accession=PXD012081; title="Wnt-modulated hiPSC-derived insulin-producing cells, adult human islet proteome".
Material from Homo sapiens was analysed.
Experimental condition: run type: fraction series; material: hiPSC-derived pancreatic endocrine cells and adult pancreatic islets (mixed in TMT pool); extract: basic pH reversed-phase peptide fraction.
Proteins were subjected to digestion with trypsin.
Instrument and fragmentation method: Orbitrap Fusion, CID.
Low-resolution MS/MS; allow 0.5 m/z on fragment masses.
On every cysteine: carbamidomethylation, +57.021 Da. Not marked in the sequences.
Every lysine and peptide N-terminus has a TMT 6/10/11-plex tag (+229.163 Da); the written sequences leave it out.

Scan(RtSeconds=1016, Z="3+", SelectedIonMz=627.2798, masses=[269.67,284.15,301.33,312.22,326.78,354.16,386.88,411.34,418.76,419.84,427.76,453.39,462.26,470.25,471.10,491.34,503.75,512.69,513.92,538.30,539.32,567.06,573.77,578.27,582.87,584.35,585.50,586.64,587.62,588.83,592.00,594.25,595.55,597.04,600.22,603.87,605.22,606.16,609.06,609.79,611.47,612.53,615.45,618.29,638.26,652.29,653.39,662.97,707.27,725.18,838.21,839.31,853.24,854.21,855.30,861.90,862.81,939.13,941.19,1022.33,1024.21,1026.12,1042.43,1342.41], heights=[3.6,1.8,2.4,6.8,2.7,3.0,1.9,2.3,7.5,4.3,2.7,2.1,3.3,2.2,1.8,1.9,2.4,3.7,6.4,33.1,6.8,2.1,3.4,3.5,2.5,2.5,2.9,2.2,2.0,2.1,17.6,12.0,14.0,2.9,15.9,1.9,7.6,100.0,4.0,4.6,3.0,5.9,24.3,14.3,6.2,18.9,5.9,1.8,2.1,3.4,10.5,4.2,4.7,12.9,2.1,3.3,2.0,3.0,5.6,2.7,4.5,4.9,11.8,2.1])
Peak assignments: 269.67 is y4^2 | 312.22 is y2 | 326.78 is y5^2 | 470.25 is y7^2 | 491.34 is b2 | 513.92 is y8^2 | 538.30 is y4 | 539.32 is y4 isotope | 578.27 is y9^2 | 606.16 is b8-H2O^2 | 638.26 is b3 | 652.29 is y5 | 653.39 is y5 isotope | 707.27 is b4-H2O | 725.18 is b4 | 838.21 is y6 | 839.31 is y6 isotope | 853.24 is b12^2 | 854.21 is b5 | 855.30 is b5 isotope | 1042.43 is b7 | 1342.41 is b9
Top hit: TCM[Oxidation]SESTWNPEHR
Estimated probability: 99%
Not ruled out: none found
Modified residues: oxidation on M3
Share of listed intensity explained: 54%
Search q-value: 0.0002
Observed mass: 1878.818 Da
Order not shown by the fragments: T1-C2, P10-E11